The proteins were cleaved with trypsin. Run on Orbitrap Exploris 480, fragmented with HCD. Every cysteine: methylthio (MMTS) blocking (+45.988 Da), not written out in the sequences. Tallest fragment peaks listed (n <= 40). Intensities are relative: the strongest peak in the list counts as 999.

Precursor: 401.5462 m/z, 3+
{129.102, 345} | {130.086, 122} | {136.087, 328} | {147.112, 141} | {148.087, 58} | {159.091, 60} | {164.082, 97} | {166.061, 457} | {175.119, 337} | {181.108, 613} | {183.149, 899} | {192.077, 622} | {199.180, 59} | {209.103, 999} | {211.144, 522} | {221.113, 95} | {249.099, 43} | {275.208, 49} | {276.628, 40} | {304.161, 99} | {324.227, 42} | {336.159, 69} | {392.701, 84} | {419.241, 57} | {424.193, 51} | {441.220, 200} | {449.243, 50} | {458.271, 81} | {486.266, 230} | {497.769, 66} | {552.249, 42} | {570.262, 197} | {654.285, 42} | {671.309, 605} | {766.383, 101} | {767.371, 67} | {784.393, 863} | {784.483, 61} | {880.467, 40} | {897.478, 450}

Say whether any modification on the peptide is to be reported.
None to report.

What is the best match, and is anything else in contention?
- AHPLLTEHER (confidence 99%)

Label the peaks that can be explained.
b2 at 209.103, internal-PL-CO at 183.149, y6 at 784.393, a2 at 181.108, y5 at 671.309, internal-PL at 211.144, y7 at 897.478, y1 at 175.119, y3 at 441.220, y4 at 570.262, y6-H2O at 766.383, y2 at 304.161, y3^2+ at 221.113, y6^2+ at 392.701, y5^2+ at 336.159, y6-NH3 at 767.371, y8^2+ at 497.769, b4 at 419.241, y3-NH3 at 424.193, y7^2+ at 449.243, y4-H2O at 552.249, y5-NH3 at 654.285, internal-PLL at 324.227, y4-H2O^2+ at 276.628